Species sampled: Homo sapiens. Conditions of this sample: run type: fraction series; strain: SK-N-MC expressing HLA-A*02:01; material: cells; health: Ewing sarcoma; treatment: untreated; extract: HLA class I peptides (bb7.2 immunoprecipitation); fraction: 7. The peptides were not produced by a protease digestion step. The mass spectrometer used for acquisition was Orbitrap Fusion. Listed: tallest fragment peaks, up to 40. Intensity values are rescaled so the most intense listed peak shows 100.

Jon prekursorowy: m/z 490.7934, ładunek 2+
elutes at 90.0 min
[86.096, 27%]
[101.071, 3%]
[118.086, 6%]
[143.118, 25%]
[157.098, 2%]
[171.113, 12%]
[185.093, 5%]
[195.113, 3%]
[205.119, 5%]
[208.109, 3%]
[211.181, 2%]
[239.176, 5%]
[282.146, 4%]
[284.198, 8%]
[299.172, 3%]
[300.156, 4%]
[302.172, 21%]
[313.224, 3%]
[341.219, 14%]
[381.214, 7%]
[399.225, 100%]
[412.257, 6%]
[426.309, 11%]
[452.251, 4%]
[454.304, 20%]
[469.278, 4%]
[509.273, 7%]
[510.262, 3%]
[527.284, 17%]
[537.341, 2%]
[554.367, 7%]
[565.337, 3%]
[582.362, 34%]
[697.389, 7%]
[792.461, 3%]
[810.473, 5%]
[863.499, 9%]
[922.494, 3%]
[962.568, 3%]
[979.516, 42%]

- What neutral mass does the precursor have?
  979.572 Da, obtained as 2 × (m/z − 1.00728).

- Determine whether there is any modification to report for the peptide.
  None.

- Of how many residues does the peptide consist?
  Number of residues: 10.

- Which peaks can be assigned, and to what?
  118.09 is y1, 205.12 is y2, 302.17 is y3, 399.23 is y4, 527.28 is y5, 697.39 is y7, 810.47 is y8, 171.11 is b2, 284.20 is b3, 341.22 is b4, 454.30 is b5, 582.36 is b6, 863.50 is b9, 381.21 is y4-H2O, 509.27 is y5-H2O, 510.26 is y5-NH3, 792.46 is y8-H2O, 565.34 is b6-NH3, 143.12 is a2, 313.22 is a4, 426.31 is a5, 554.37 is a6, 157.10 is int PS-CO, 185.09 is int PS, 195.11 is int PP, 282.15 is int PPS, 299.17 is int GIQ, 412.26 is int LGIQ, 86.10 is imm(L/I), 101.07 is imm(Q)

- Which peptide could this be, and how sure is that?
  GILGIQPPSV, 0.99

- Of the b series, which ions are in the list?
  b2, b3, b4, b5, b6 and b9.

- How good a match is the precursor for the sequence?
  Computed m/z 490.7924, giving +2.1 ppm error.

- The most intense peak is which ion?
  The peak at m/z 399.225 is the ion y4, which here means the last 4 residues (PPSV), charge 1+.

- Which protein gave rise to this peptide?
  SR-related and CTD-associated factor 8 (SCAF8, Q9UPN6), residues 853 to 862.